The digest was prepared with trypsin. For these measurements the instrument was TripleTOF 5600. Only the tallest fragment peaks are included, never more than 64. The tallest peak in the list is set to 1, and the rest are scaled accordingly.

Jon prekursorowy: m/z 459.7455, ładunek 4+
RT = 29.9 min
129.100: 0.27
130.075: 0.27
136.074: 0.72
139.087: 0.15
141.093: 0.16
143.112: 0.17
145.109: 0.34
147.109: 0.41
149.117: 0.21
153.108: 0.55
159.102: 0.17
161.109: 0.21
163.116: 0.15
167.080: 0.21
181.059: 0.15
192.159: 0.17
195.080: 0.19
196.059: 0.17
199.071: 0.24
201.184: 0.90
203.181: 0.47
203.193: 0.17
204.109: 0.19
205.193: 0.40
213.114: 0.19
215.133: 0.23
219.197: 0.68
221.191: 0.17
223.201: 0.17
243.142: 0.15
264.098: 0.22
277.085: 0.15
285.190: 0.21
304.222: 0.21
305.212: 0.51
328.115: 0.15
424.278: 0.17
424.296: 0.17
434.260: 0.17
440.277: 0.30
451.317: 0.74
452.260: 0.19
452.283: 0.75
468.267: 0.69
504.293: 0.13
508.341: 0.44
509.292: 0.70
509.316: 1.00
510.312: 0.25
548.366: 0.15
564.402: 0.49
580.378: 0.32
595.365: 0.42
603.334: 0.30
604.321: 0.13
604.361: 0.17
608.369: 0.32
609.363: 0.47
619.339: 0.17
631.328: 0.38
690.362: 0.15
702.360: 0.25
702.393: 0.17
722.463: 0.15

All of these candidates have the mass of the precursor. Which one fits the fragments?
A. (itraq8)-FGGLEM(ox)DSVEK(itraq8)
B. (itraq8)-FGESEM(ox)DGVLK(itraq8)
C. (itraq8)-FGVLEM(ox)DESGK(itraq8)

Answer: C ((itraq8)-FGVLEM(ox)DESGK(itraq8)).

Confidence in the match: 99%
Ions assigned:
ion	m/z
cleaved tag	305.212
a1	424.278
y1	451.317
b1	452.283
y2	508.341
b2	509.292
a3	580.378
y3	595.365
b3	608.369